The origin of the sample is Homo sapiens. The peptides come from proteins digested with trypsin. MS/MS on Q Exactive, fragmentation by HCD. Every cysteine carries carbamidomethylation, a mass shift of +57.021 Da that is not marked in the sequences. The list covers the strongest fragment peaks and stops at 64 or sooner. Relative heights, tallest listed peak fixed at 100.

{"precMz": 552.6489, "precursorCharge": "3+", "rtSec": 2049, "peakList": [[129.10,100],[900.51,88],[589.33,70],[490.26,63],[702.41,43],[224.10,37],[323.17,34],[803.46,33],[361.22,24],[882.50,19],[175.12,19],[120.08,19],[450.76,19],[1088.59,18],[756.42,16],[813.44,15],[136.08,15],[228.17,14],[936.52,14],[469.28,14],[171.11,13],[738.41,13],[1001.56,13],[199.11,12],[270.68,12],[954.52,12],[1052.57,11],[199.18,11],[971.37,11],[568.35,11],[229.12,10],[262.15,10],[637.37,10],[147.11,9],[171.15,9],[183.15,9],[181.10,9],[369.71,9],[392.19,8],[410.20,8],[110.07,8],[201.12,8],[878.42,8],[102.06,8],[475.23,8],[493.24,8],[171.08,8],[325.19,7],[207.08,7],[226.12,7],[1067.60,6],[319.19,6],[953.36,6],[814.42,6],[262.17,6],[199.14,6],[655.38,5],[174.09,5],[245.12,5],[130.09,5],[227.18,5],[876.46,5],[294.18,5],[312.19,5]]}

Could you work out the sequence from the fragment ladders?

The precursor has m/z 552.6489 and charge 3+, which gives a neutral mass of 1654.925 Da.

For the y series, read from the C-terminus and start from water plus a proton (19.018):
y1 175.12: +156.10 = R
y2 262.15: +87.03 = S
y3 361.22: +99.07 = V
y4 490.26: +129.04 = E
y5 589.33: +99.07 = V
y6 702.41: +113.08 = L/I
y7 803.46: +101.05 = T
y8 900.51: +97.05 = P
y9 1001.56: +101.05 = T
y10 1088.59: +87.03 = S
From the final y ion to the full peptide (MH+): 567.34 = an unassigned stretch

The b-ion series, read from the N-terminus, with a start of 1.007 (one proton):
b2 228.17: +227.16 = a gap that could be K + V
b? 469.28: +241.11 = an unassigned stretch
b? 568.35: +99.07 = V
b? 655.38: +87.03 = S
b? 756.42: +101.04 = T
b? 954.52: +198.10 = a gap that could be P + T
b? 1067.60: +113.08 = L/I

Combined: <227.16><241.11>VSTPTLVEVSR. These steps give only the mass of each gap. L is written for L/I.

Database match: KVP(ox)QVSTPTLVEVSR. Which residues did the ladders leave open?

KV weighs 227.163, for the gap of 227.16.
P(ox)Q weighs 241.106, for the gap of 241.11.
The peptide's calculated mass is 1654.925 Da.

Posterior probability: 90%
Peak labels: y_1+ (175.12) | y_2+ (262.15) | y_3+ (361.22) | y_4+ (490.26) | y_5+ (589.33) | y_6+ (702.41) | y_7+ (803.46) | y_8+ (900.51) | y_8++ (450.76) | y_9+ (1001.56) | y_10+ (1088.59) | b_2+ (228.17) | b_3++ (171.11) | b_4+ (469.28) | b_5+ (568.35) | b_6+ (655.38) | b_7+ (756.42) | b_9+ (954.52) | b_10+ (1067.60) | y_2-NH3+ (245.12) | y_8-H2O+ (882.50) | b_6-H2O+ (637.37) | b_6-H2O++ (319.19) | b_7-H2O+ (738.41) | b_7-H2O++ (369.71) | b_9-H2O+ (936.52) | internal-TP-H2O (181.10) | internal-TP (199.11) | internal-VE-CO (201.12) | internal-VE (229.12) | internal-PTL-H2O (294.18) | internal-PTL (312.19) | immonium E (102.06)